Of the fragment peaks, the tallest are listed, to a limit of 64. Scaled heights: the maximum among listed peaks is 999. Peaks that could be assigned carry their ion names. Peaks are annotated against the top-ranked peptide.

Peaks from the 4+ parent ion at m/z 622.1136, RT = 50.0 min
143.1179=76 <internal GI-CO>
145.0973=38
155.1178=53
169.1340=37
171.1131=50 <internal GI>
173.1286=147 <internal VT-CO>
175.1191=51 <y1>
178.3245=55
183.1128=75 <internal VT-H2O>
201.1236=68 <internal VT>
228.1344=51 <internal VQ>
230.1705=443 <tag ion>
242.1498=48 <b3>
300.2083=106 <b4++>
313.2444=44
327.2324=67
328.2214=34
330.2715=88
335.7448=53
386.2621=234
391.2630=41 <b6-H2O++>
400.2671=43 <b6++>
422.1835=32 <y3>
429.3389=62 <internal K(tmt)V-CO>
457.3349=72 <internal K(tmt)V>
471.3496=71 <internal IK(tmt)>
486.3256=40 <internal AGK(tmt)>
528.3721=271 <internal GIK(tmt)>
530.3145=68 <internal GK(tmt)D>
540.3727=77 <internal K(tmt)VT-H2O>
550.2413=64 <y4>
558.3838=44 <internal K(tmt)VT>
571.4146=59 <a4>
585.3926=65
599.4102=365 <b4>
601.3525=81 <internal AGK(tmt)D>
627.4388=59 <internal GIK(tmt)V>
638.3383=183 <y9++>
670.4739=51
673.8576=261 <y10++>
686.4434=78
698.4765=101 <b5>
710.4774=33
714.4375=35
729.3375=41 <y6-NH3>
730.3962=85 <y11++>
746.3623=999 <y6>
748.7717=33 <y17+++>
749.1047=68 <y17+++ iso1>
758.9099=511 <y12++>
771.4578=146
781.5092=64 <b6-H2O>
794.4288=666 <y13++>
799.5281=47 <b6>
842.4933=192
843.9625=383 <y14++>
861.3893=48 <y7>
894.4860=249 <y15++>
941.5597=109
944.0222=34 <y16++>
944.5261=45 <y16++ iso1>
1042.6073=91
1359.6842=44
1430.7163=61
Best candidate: AGIK(tmt)VTVAGLAGK(tmt)DPVQC(cam)SR 99%
Mods: a TMT 6/10/11-plex tag on K4, a TMT 6/10/11-plex tag on K13 and carbamidomethylation on C18
Error: +0.0 ppm
Matched intensity: 80%
Cleavages seen: 14 of 19
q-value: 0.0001
Protein match: Parkinson disease protein 7 (PARK7, Q99497)
Species: Homo sapiens
Stretches of unproven order: A1-I3, G12-K13, P15-V16, C18-S19

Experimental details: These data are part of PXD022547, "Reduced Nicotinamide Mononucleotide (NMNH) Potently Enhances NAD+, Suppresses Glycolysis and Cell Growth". organism=Homo sapiens. Recorded for this sample: material: cultured cells. The sample was digested using trypsin. Setup: Orbitrap Fusion Lumos, HCD.